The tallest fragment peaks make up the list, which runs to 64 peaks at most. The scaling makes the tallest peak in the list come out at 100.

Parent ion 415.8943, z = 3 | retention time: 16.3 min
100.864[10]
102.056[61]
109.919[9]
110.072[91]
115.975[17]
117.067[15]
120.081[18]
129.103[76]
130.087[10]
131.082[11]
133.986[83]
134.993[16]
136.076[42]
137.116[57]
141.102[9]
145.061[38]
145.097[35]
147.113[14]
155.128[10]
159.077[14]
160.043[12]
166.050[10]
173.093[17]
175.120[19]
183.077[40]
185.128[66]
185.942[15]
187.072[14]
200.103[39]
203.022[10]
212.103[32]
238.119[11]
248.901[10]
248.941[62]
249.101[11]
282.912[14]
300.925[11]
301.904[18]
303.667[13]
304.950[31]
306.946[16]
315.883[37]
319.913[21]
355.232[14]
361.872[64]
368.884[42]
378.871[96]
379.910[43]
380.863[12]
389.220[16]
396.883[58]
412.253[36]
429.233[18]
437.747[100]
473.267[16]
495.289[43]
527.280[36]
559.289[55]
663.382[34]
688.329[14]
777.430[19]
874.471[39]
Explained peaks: b2-NH3+ = 183.077 | y1+ = 185.128 | b2+ = 200.103 | y6++ = 389.220 | y3+ = 412.253 | y7-NH3++ = 429.233 | y7++ = 437.747 | y8++ = 473.267 | y4+ = 527.280 | y5+ = 663.382 | y6+ = 777.430
Rank 1: AQTAPNK(+8)DVQR(+10)
P(correct): 0.99
Mods: a heavy SILAC label on K7 and a heavy SILAC label on R11; Theoretical neutral mass: 1244.6592 Da; Error: +1.5 ppm; Bond coverage: 8 of 10; Source protein: Alanine--tRNA ligase, cytoplasmic (AARS1, P49588); Neutral mass: 1244.661 Da; Residues whose order the peaks leave open: A1-Q2, V9-Q10

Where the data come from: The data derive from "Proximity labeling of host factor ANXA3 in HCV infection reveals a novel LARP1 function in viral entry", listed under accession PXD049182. Conditions of this sample: organism: Homo sapiens; hepatitis C virus; strain: Huh7.5; material: cell lysate streptavidin pull-down; extract: biotinylated proteins, streptavidin enrichment, in-gel trypsin digest. Protein digestion was performed with trypsin. Spectra from Q Exactive, fragmentation method HCD.